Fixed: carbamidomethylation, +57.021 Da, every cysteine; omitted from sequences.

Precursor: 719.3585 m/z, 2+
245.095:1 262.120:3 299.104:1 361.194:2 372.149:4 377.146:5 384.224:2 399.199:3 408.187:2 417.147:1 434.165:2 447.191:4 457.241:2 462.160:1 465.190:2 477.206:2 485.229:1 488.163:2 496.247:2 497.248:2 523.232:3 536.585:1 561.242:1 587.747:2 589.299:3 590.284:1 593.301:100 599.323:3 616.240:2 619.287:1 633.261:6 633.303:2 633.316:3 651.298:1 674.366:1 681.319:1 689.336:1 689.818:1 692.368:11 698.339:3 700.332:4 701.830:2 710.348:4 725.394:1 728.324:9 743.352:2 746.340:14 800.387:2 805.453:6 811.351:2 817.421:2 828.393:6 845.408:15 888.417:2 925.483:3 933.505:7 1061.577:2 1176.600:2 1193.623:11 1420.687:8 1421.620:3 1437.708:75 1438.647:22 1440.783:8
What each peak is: 245.095 [b2-NH3], 262.120 [b2], 372.149 [int DGAQ], 377.146 [b3], 399.199 [y3], 417.147 [b4-NH3], 434.165 [b4], 496.247 [y4], 593.301 [y5], 616.240 [b6-NH3], 633.261 [b6], 674.366 [y6-H2O], 692.368 [y6], 710.348 [precursor-H2O^2+], 728.324 [b7-H2O], 746.340 [b7], 805.453 [y7], 817.421 [a8], 828.393 [b8-NH3], 845.408 [b8], 933.505 [y8], 1061.577 [y10], 1176.600 [b11], 1437.708 [precursor]
Ranking: {"FNDGAQLVPPHDK": "99%"}
Mods: none | Formula: C64H96N18O20 | Precursor error: -1.7 ppm | Share of listed intensity explained: 70% | Bonds covered: 10 of 12 | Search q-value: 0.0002 | From protein: Phosphoglucomutase/phosphomannomutase alpha/beta/alpha domain I (Amuc_0155, B2ULV5) | Observed mass: 1436.702 Da | Cleavage: one end was not made by the enzyme | Residues the ladder does not order: F1-N2, D12-K13

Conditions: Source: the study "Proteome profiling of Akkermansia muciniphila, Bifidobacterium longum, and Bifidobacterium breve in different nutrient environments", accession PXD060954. Species: Akkermansia muciniphila ATCC BAA-835. Conditions of this sample: strain: ATCC BAA-835; treatment: monoculture; medium: BHI base medium; material: cell pellet; time: 24 h. The proteins had been digested by trypsin. These spectra were measured on timsTOF Pro.